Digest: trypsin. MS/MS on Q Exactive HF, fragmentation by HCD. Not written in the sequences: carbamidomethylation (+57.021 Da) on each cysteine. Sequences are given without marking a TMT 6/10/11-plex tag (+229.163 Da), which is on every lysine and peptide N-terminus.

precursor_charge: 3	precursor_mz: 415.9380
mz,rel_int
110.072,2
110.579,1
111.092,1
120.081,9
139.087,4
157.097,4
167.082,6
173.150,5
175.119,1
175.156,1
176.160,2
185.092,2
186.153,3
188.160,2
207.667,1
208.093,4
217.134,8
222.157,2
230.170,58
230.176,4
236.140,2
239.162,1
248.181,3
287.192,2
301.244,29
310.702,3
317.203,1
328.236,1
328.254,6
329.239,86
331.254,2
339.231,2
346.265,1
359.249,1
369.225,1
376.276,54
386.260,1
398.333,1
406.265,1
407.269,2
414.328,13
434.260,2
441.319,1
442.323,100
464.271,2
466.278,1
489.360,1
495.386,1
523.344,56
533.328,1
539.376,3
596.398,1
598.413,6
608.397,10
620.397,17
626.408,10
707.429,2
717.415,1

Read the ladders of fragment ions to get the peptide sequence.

The precursor ion (m/z 415.9380, charge 3+) has a neutral mass of 1244.792 Da.

From the C-terminus, the y series, with water plus one proton (19.018) as its origin:
y1 376.276: +357.258 = K(+229.16)
y2 523.344: +147.068 = F
y3 620.397: +97.053 = P
y4 707.429: +87.032 = S
Step from the final y ion to the whole peptide (MH+): 538.37 = a stretch that the mass alone does not identify

The b series is read from the N-terminus and starts from a proton (1.007):
b1 329.239: +328.232 = V with the terminal +229.16
b2 442.323: +113.084 = L/I
b3 539.376: +97.053 = P
b4 626.408: +87.032 = S
Gap from the last b ion to MH+ - H2O: 601.38 = a stretch that the mass alone does not identify

For the matched peptide, VIPSPFK, the calculated mass is 1244.790 Da. The masses do not tell L from I, so that choice is not read from the ladders.

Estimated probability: 95%
Annotated peaks:
120.081 → imm(F)
157.097 → int(PS-CO)
167.082 → int(PS-H2O)
185.092 → int(PS)
230.170 → cleaved tag
301.244 → a1
310.702 → y3++
329.239 → b1
359.249 → y1-NH3
376.276 → y1
414.328 → a2
442.323 → b2
523.344 → y2
539.376 → b3
598.413 → a4
608.397 → b4-H2O
620.397 → y3
626.408 → b4
707.429 → y4